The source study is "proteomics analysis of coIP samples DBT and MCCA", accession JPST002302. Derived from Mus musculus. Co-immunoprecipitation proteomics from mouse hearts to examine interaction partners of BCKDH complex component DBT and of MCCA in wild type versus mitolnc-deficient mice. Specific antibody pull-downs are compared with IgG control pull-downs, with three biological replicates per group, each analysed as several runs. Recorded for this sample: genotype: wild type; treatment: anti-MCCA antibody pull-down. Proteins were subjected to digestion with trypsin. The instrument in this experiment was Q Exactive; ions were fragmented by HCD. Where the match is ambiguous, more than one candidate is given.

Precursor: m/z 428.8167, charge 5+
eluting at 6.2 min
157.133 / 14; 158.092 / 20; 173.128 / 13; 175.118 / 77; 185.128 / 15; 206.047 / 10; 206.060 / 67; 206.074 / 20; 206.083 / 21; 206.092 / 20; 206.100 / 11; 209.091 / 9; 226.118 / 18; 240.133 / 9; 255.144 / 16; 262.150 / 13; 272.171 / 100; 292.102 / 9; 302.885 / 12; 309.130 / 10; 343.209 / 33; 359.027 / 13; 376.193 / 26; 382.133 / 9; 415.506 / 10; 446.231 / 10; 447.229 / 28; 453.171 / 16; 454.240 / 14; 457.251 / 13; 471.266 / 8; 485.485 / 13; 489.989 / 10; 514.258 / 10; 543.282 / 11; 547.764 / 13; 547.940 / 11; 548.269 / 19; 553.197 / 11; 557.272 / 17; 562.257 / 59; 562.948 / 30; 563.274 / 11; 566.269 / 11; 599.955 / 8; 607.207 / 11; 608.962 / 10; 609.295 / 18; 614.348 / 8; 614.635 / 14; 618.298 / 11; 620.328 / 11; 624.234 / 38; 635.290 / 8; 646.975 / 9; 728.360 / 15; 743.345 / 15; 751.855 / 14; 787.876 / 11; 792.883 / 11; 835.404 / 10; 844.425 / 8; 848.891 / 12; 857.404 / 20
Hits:
* LANKEESEKERPEEQAPR, 99%
PTMs: none; Elemental formula: C88H146N28O34; Intensity explained: 38%; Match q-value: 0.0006; Source protein: Ryanodine receptor 2 (Ryr2, E9Q401); Observed mass: 2139.047 Da; Residues the ladder does not order: L1-A2, S7-E8, K9-E13
Interpreted peaks: {"272.171": "y2", "175.118": "y1", "343.209": "y3", "158.092": "y1-NH3", "857.404": "y14^2", "557.272": "b14^3", "255.144": "y2-NH3", "728.360": "y12^2", "185.128": "b2", "157.133": "a2", "454.240": "y4-NH3", "614.635": "y15^3", "547.764": "y9-NH3^2", "848.891": "y14-NH3^2", "792.883": "y13^2", "620.328": "y10^2", "835.404": "b14^2", "514.258": "b13^3", "599.955": "b15^3", "471.266": "y4"}